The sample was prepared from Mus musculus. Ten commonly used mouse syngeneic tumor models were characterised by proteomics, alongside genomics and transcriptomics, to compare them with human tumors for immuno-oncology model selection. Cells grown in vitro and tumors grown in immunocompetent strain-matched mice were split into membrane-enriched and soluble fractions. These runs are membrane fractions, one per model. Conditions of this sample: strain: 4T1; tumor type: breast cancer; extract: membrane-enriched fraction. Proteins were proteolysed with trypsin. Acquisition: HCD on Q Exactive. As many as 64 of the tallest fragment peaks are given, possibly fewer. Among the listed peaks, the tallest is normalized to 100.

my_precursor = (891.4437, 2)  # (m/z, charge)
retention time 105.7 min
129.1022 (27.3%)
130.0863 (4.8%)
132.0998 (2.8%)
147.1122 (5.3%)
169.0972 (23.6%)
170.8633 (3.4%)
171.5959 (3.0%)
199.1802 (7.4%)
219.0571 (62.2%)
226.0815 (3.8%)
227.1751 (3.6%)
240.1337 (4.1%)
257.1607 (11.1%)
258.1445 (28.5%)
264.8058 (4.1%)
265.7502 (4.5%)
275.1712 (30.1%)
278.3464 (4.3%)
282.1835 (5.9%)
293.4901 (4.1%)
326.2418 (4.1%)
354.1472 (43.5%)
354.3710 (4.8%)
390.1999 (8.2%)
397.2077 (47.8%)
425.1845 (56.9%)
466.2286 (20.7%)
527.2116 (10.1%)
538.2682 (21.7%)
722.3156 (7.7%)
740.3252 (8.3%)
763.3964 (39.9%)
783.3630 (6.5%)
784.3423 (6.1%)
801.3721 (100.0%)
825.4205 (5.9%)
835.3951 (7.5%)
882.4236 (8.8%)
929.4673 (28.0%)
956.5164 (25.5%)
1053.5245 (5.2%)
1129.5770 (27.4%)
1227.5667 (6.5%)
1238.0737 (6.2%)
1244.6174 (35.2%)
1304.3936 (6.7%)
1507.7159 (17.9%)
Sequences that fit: {"C[Pyro-carbamidomethyl]IPALDSLKPANEDQK": "moderate"}
Precursor neutral mass: 1780.873 Da
Fragment annotation: [(801.3721, "y7+"), (425.1845, "b4+"), (397.2077, "internal-PALD"), (354.1472, "b3+"), (763.3964, "y14++"), (1244.6174, "y11+"), (275.1712, "y2+"), (258.1445, "y2-NH3+"), (929.4673, "y8+"), (1129.5770, "y10+"), (129.1022, "y1-H2O+"), (169.0972, "internal-PA"), (538.2682, "b5+"), (1507.7159, "b14+"), (257.1607, "y2-H2O+"), (527.2116, "internal-PANED"), (882.4236, "p-H2O++"), (740.3252, "b7+"), (390.1999, "y3+"), (722.3156, "b7-H2O+"), (835.3951, "b8-H2O+"), (783.3630, "y7-H2O+"), (784.3423, "y7-NH3+"), (147.1122, "y1+"), (130.0863, "y1-NH3+")]